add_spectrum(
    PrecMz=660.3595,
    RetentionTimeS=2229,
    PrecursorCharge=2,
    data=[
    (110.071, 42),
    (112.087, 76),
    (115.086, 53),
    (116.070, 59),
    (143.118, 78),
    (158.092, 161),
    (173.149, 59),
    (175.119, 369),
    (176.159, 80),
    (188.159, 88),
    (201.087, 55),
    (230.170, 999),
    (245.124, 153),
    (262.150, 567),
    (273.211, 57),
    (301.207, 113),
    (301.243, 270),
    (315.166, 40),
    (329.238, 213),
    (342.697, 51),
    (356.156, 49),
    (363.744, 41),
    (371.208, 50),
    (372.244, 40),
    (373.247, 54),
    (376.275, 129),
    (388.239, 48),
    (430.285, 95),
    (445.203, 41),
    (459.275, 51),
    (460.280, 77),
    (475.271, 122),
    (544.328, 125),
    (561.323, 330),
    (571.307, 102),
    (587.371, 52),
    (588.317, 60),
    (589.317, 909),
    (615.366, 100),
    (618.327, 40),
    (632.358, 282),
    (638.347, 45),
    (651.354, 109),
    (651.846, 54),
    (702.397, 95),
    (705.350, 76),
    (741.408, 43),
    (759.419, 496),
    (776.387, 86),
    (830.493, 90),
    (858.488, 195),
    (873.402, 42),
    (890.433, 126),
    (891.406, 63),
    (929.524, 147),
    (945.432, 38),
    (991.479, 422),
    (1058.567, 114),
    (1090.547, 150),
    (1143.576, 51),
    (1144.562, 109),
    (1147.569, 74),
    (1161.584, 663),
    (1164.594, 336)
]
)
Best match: [TMT6plex]-VTNASGVAESR
Probability correct: 0.99
Modifications: a TMT 6/10/11-plex tag on the N-terminus | Theoretical neutral mass: 1318.7044 Da | Explained intensity: 54% | From protein: Titin (sls, Q9I7U4) | Position in protein: 694-704 | Species: Drosophila melanogaster
Fragment annotation: 112.087: R-NH3 immonium | 158.092: y_1-NH3 | 175.119: y_1 | 201.087: int. AE | 230.170: whole tag | 245.124: y_2-NH3 | 262.150: y_2 | 301.243: a_1 | 315.166: int. ASGV | 329.238: b_1 | 430.285: b_2 | 445.203: y_4-NH3 | 544.328: b_3 | 587.371: a_4 | 615.366: b_4 | 651.354: prec-H2O 2+ | 651.846: prec-NH3 2+ | 702.397: b_5 | 705.350: y_7 | 741.408: b_6-H2O | 759.419: b_6 | 776.387: y_8 | 830.493: a_7 | 858.488: b_7 | 873.402: y_9-NH3 | 890.433: y_9 | 929.524: b_8 | 991.479: y_10 | 1058.567: b_9

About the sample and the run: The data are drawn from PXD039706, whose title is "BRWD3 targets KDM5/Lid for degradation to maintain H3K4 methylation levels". The sample derives from Drosophila melanogaster. Peptides were generated by digestion with trypsin. Run on Orbitrap Fusion, fragmented with HCD.